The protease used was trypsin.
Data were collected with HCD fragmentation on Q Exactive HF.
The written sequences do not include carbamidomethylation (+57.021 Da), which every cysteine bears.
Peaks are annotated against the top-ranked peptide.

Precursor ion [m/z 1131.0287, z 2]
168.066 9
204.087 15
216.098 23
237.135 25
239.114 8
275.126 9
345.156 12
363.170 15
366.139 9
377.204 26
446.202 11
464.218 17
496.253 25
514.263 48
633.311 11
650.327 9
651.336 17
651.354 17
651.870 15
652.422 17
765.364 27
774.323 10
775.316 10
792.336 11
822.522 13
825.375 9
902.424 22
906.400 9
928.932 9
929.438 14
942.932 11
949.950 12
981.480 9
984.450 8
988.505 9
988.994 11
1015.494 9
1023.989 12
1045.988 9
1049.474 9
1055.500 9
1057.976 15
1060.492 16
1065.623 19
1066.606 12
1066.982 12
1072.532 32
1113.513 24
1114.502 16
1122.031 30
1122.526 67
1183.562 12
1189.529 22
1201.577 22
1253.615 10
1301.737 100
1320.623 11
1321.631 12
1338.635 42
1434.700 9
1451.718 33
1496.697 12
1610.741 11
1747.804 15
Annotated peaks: [(216.098, "b2+"), (239.114, "int(HT)"), (275.126, "int(HH)"), (345.156, "b3-H2O+"), (363.170, "b3+"), (377.204, "y3+"), (446.202, "b4-H2O+"), (464.218, "b4+"), (496.253, "y4-H2O+"), (514.263, "y4+"), (633.311, "y5-H2O+"), (765.364, "y6+"), (792.336, "b7-H2O+"), (902.424, "y7+"), (906.400, "b8-NH3+"), (942.932, "b16++"), (949.950, "y16++"), (984.450, "b17-H2O++"), (1049.474, "b18-NH3++"), (1055.500, "y9-NH3+"), (1057.976, "b18++"), (1060.492, "b9+"), (1072.532, "y9+"), (1122.031, "parent-H2O++"), (1122.526, "parent-NH3++"), (1183.562, "y10-H2O+"), (1189.529, "b10+"), (1201.577, "y10+"), (1320.623, "y11-H2O+"), (1321.631, "y11-H2O+ isotope"), (1338.635, "y11+"), (1434.700, "y12-NH3+"), (1451.718, "y12+"), (1496.697, "b13+"), (1610.741, "b14+"), (1747.804, "b15+")]
Proposed sequence: NTFTCSVLHEGLHNHHTEK
Est. probability: 99%
Modified residues: only the fixed ones
Theoretical neutral mass: 2260.0443 Da
Intensity explained: 60%
Backbone bonds with an ion: 13 of 18
Precursor neutral mass: 2260.043 Da
Termini: one end was not made by the enzyme
Residues whose order the peaks leave open: N1-T2, C5-V7, G11-L12, T17-E18